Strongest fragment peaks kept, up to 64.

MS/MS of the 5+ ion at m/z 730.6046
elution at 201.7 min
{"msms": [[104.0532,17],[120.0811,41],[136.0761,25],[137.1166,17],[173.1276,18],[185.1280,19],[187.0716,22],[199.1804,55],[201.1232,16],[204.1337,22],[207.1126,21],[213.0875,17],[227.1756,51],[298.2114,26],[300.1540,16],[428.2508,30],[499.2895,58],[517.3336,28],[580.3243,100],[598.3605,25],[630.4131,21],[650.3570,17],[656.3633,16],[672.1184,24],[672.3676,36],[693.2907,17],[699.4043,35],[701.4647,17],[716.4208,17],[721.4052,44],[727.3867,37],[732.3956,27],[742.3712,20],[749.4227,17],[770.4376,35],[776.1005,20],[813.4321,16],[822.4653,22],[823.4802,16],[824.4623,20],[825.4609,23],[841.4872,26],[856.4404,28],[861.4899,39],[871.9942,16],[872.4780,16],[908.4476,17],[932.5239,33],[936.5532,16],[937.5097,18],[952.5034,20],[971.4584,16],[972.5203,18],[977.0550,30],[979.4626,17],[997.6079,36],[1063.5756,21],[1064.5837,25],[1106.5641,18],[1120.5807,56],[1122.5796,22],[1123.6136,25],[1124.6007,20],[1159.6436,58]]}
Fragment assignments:
ion	m/z
y2	204.1337
y5	517.3336
y6	630.4131
y7	701.4647
y8	861.4899
y9	932.5239
y10	1063.5756
y11	1120.5807
b2	227.1756
b3	298.2114
b9	952.5034
b11	1124.6007
b11-H2O	1106.5641
b18-NH3^2	937.5097
b21-H2O^2	1064.5837
a2	199.1804
internal VAE	300.1540
imm. M	104.0532
What it could be:
1. LIAPVAEEEATVPNNKITVVGVGQVGMAC[Carbamidomethyl]AISILGK (0.90)
PTMs: carbamidomethylation on C29
Calculated mass: 3647.9630 Da
Mass error: +6.5 ppm
Explained intensity: 29%
Backbone bonds with an ion: 12 of 35
Species: Homo sapiens
Order taken from the database: P4-E9, A10-T11, V12-V25, S32-L34, G35-K36

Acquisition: Sample from Homo sapiens. Sample conditions: material: prostate tissue, FFPE radical prostatectomy; extract: whole cell protein extract, FASP digest; method: super-SILAC spike-in, SAX fractionation, Q Exactive. Protease: trypsin. MS/MS fragmentation: HCD.